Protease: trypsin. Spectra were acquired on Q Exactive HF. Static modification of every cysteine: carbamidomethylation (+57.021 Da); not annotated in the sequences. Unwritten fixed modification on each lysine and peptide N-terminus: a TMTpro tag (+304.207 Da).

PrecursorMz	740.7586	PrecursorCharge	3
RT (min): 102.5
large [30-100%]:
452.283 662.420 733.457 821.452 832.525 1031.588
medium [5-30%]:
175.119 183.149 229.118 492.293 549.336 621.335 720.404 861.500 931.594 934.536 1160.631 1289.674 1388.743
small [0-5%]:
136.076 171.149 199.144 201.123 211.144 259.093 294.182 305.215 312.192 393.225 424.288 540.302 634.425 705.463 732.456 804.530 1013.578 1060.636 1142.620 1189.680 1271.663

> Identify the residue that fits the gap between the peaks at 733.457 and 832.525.
The gap amounts to 99.068; the matching residue is valine (V) at residue mass 99.068.

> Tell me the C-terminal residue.
That is arginine (R).

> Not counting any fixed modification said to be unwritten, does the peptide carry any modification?
Modifications to report: none.

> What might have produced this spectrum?
1. FPLAVVEEPITVEVAFR [0.99]

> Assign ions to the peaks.
171.15 = internal VV-CO, 175.12 = y1, 183.15 = internal PL-CO, 199.14 = internal VV, 201.12 = internal TV, 211.14 = internal PL, 229.12 = internal VE, 259.09 = internal EE, 294.18 = internal PIT-H2O, 305.22 = tag ion, 312.19 = internal PIT, 393.23 = y3, 424.29 = a1, 452.28 = b1, 492.29 = y4, 540.30 = internal PITVE, 549.34 = b2, 621.34 = y5, 634.43 = a3, 662.42 = b3, 705.46 = a4, 720.40 = y6, 733.46 = b4, 804.53 = a5, 821.45 = y7, 832.53 = b5, 931.59 = b6, 934.54 = y8, 1013.58 = y9-H2O, 1031.59 = y9, 1060.64 = b7, 1142.62 = y10-H2O, 1160.63 = y10, 1189.68 = b8, 1271.66 = y11-H2O, 1289.67 = y11, 1388.74 = y12

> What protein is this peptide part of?
Trafficking protein particle complex subunit 8 (Trappc8, F1M9W9), residues 753 to 769.

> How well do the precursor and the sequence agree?
A theoretical m/z of 740.7582 puts the error at +0.6 ppm.

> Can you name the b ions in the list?
b1, b2, b3, b4, b5, b6, b7 and b8.